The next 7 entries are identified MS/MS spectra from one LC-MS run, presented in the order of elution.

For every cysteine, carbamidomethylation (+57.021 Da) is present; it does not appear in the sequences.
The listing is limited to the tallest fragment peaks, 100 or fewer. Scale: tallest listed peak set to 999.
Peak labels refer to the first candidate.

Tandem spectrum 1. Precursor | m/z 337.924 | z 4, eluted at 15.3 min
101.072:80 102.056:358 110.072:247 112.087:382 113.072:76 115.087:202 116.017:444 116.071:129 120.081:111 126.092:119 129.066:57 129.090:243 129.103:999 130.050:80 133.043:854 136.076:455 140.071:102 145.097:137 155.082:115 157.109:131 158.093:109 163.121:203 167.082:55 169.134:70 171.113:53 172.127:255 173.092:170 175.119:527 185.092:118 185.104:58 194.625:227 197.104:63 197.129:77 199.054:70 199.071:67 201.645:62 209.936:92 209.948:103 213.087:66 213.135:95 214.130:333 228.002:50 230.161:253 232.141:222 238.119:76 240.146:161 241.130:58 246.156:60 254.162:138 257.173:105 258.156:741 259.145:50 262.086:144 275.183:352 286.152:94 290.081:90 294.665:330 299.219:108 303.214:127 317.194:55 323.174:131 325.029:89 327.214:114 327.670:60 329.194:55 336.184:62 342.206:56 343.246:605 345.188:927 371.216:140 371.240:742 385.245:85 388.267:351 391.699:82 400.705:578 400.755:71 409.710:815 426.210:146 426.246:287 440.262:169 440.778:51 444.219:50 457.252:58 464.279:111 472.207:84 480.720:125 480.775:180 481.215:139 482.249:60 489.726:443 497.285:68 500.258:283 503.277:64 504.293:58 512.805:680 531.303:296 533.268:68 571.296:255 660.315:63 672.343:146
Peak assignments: {"y1": 175.119, "y2": 232.141, "y3(2+)": 194.625, "y4(2+)": 259.145, "y5(2+)": 294.665, "y6(2+)": 345.188, "y7(2+)": 409.710, "y8(2+)": 489.726, "b2": 258.156, "b3": 371.240, "b5": 660.315, "y1-H2O": 157.109, "y1-NH3": 158.093, "y2-H2O": 214.130, "y3-NH3": 371.216, "y4-NH3": 500.258, "y5-NH3": 571.296, "y5-NH3(2+)": 286.152, "y6-NH3": 672.343, "y6-H2O(2+)": 336.184, "y7-H2O(2+)": 400.705, "y8-H2O(2+)": 480.720, "b2-H2O": 240.146, "b2-NH3": 241.130, "a2": 230.161, "a3": 343.246, "imm E": 102.056, "imm R-NH3": 112.087, "imm C(cam)": 133.043}
Shortlist:
- RTICETAERGR	high, 99%
Explained intensity: 49%
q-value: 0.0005
Residues whose order the peaks leave open: R1-T2

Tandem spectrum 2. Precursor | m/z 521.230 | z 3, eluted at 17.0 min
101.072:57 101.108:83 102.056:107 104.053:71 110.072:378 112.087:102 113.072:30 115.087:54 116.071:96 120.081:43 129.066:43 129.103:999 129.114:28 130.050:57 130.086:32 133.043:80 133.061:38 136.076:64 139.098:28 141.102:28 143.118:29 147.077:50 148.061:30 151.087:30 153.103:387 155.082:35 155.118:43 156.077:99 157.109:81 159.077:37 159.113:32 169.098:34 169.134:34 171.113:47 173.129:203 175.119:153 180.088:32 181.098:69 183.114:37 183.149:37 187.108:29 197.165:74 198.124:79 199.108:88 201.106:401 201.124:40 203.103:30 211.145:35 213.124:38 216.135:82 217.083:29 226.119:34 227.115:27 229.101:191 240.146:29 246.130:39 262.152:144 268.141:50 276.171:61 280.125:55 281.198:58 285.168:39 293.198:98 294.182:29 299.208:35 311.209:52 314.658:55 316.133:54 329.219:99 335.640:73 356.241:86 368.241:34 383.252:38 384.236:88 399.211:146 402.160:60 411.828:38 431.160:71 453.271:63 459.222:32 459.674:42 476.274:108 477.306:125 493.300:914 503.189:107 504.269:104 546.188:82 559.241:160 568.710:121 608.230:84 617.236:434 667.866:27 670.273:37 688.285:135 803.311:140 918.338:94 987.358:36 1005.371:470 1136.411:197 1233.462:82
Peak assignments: {"y1": 175.119, "y2": 262.152, "y3": 399.211, "y4": 559.241, "y4(2+)": 280.125, "y5": 688.285, "y6": 803.311, "y6(2+)": 402.160, "y7": 918.338, "y7(2+)": 459.674, "y8": 1005.371, "y8(2+)": 503.189, "y9": 1136.411, "y9(2+)": 568.710, "y10": 1233.462, "y10(2+)": 617.236, "y10(3+)": 411.828, "b2": 216.135, "b3": 329.219, "y1-H2O": 157.109, "y5-H2O": 670.273, "y5-H2O(2+)": 335.640, "y8-H2O": 987.358, "y10-H2O(2+)": 608.230, "b2-H2O": 198.124, "b2-NH3": 199.108, "b3-H2O": 311.209, "a1": 101.108, "PMS internal": 316.133, "PMSD internal": 431.160, "PMSDD internal": 546.188, "imm E": 102.056, "imm M": 104.053, "imm H": 110.072, "imm R-NH3": 112.087, "imm R": 129.114, "imm C(cam)": 133.043}
Shortlist:
- KSIPMSDDECHSR	high, 99%
Explained intensity: 43%
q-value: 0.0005
Residues whose order the peaks leave open: K1-S2

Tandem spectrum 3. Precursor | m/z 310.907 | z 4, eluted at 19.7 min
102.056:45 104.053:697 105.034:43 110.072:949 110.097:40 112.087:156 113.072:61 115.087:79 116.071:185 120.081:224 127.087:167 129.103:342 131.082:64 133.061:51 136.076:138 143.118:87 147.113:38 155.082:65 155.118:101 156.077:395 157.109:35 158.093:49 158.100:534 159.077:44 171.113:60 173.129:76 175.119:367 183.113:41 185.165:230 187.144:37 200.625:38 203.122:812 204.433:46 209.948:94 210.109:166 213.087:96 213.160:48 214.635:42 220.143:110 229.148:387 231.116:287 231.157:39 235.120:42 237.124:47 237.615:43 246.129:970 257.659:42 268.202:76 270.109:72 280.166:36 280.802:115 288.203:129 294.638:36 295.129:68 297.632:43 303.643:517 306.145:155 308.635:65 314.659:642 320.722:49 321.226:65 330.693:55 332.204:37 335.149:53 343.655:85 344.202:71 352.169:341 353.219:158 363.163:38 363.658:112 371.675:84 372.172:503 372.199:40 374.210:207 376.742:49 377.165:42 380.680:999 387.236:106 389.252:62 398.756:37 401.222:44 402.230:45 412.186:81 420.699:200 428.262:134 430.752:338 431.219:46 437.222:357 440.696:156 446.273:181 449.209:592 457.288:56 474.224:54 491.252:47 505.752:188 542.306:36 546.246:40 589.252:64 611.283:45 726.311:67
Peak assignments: {"y1": 156.077, "y4(2+)": 314.659, "y4(3+)": 210.109, "y5(2+)": 372.172, "y6(2+)": 420.699, "y6(3+)": 280.802, "y7(2+)": 449.209, "y8(2+)": 505.752, "b2": 231.116, "b3": 344.202, "b4": 401.222, "y4-NH3": 611.283, "y4-NH3(2+)": 306.145, "y5-NH3": 726.311, "y5-H2O(2+)": 363.163, "y5-NH3(2+)": 363.658, "y6-NH3(2+)": 412.186, "y7-NH3(2+)": 440.696, "a2": 203.122, "GPD internal": 270.109, "imm M": 104.053, "imm H": 110.072, "imm R-NH3": 112.087}
Shortlist:
- MVLGPDCRRH	high, 99%
Explained intensity: 39%
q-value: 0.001
Residues whose order the peaks leave open: M1-V2, C7-R9

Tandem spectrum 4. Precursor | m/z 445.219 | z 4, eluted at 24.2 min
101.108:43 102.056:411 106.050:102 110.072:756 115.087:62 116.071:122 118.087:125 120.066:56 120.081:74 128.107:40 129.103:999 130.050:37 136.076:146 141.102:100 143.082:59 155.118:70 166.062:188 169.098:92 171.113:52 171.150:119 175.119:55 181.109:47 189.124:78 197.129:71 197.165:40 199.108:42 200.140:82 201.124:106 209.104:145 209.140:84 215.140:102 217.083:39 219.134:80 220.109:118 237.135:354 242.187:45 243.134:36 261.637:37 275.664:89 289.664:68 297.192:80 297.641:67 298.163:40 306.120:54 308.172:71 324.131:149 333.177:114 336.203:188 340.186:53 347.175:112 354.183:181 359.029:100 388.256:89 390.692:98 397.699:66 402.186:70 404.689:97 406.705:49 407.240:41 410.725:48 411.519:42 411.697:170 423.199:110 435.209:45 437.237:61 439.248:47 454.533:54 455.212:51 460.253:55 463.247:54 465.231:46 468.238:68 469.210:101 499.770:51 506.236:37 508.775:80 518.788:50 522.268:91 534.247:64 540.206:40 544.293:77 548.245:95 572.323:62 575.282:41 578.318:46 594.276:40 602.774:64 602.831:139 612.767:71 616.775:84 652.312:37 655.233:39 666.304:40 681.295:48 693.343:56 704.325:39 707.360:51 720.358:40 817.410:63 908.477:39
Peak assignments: {"y1": 106.050, "y2": 219.134, "y8(2+)": 406.705, "y9(2+)": 463.247, "b3": 336.203, "b4": 407.240, "b5": 522.268, "b5(2+)": 261.637, "y2-H2O": 201.124, "y8-H2O(2+)": 397.699, "a2": 171.150, "imm E": 102.056, "imm H": 110.072}
Shortlist:
- VVHADTDDLGRGGHELS	fairly high, 85%
Explained intensity: 22%
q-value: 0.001
Residues whose order the peaks leave open: V1-H3, T6-D8, G10-E15

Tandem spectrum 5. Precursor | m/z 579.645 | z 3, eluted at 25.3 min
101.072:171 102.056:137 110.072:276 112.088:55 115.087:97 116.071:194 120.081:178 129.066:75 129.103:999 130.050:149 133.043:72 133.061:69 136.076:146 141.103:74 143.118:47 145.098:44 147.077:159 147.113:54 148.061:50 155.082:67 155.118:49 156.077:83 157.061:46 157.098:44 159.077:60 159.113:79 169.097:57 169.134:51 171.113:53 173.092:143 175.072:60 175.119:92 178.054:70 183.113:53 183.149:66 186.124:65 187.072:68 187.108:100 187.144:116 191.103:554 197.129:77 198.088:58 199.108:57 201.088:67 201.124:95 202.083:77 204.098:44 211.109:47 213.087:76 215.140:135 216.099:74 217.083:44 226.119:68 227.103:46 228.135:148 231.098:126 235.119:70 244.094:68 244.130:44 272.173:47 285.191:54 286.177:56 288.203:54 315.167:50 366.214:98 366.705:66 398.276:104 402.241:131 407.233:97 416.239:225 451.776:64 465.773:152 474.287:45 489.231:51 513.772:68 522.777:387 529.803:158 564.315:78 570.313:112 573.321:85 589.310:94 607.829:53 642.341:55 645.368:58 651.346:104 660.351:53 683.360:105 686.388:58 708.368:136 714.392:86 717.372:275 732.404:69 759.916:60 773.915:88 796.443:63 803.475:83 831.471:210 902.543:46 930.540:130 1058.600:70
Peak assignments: {"y2": 191.103, "b6": 645.368, "b7": 732.404, "b7(2+)": 366.705, "b8": 831.471, "b8(2+)": 416.239, "b9": 930.540, "b9(2+)": 465.773, "b10": 1058.600, "b10(2+)": 529.803, "b11(2+)": 573.321, "b13(2+)": 660.351, "b14(2+)": 717.372, "b15(2+)": 773.915, "y2-H2O": 173.092, "y3-H2O": 286.177, "b2-NH3": 199.108, "b7-H2O": 714.392, "b8-H2O(2+)": 407.233, "b11-H2O(2+)": 564.315, "b12-H2O(2+)": 607.829, "b13-H2O(2+)": 651.346, "b14-H2O(2+)": 708.368, "a8": 803.475, "a9": 902.543, "VQS internal": 315.167, "imm Q": 101.072, "imm R-NH3": 112.088}
Shortlist:
- KSRSSVSVVQSSSNLTA	high, 99%
Explained intensity: 32%
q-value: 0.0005
Residues whose order the peaks leave open: K1-V6, T16-A17

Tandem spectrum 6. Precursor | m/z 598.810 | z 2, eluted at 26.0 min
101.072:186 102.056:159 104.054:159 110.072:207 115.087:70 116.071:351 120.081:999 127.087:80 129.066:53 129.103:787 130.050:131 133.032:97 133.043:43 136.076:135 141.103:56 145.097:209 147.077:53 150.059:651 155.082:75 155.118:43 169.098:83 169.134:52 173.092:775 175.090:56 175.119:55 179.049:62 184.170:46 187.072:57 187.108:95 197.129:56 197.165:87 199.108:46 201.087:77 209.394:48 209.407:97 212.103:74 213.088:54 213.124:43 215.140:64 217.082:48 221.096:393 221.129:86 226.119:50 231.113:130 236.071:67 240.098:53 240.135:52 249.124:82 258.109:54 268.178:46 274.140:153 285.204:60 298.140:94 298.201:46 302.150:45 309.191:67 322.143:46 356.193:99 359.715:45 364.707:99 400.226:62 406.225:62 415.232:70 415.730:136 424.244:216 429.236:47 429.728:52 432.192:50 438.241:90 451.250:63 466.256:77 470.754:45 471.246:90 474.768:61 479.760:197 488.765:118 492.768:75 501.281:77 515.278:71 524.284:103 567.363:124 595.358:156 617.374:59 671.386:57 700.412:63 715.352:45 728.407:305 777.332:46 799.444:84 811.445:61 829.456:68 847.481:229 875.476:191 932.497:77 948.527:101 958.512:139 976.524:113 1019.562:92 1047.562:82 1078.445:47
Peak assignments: {"y1": 150.059, "y2": 221.096, "y3": 322.143, "b2": 285.204, "b6": 728.407, "b6(2+)": 364.707, "b7": 875.476, "b7(2+)": 438.241, "b8": 976.524, "b8(2+)": 488.765, "b9": 1047.562, "b9(2+)": 524.284, "b2-NH3": 268.178, "b6-NH3(2+)": 356.193, "b7-H2O(2+)": 429.236, "b7-NH3(2+)": 429.728, "b8-H2O": 958.512, "b8-H2O(2+)": 479.760, "b9-H2O(2+)": 515.278, "a6": 700.412, "a7": 847.481, "a8": 948.527, "a9": 1019.562, "imm Q": 101.072, "imm E": 102.056, "imm M": 104.054, "imm F": 120.081}
Shortlist:
- KRVSEQFTAM	high, 99%
Explained intensity: 40%
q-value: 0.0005
Residues whose order the peaks leave open: K1-R2, V3-Q6

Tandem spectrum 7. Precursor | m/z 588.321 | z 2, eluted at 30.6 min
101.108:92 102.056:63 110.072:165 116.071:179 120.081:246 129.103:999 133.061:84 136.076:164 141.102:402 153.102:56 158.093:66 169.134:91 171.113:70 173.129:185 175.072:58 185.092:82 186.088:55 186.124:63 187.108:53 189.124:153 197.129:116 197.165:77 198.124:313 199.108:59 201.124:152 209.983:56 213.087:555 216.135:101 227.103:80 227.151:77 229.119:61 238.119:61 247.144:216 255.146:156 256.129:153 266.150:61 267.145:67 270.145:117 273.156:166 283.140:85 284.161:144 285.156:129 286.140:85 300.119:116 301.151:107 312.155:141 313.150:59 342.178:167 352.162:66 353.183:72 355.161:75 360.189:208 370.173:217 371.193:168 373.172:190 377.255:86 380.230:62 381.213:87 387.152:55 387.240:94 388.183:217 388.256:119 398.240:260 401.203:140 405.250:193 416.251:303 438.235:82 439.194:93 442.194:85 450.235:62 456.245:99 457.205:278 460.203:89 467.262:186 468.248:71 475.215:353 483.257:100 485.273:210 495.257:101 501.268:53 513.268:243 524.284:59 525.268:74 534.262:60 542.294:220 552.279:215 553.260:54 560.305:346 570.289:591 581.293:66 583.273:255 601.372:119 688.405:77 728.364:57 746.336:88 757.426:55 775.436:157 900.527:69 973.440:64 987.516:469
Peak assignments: {"y2": 189.124, "y4": 401.203, "b3": 405.250, "b5": 601.372, "b6": 688.405, "b7": 775.436, "b9": 987.516, "y2-H2O": 171.113, "y3-H2O": 286.140, "b3-H2O": 387.240, "b4-NH3": 485.273, "b7-H2O": 757.426, "a1": 101.108, "a3": 377.255, "imm Y": 136.076}
Shortlist:
- KIYPVSSPDVA	fairly high, 90%
Explained intensity: 15%
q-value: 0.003
Residues whose order the peaks leave open: K1-Y3, P4-V5, P8-D9, V10-A11

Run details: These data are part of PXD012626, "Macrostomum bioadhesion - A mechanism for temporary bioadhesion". Origin (species): Macrostomum lignano. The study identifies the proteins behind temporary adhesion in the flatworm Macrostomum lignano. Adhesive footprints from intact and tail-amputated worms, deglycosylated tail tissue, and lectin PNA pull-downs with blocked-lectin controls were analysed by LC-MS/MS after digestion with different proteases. Conditions of this sample: strain: DV1; material: tail tissue; extract: deglycosylated. The proteins had been digested by Lys-N. Fragmentation by HCD; spectra measured on Q Exactive.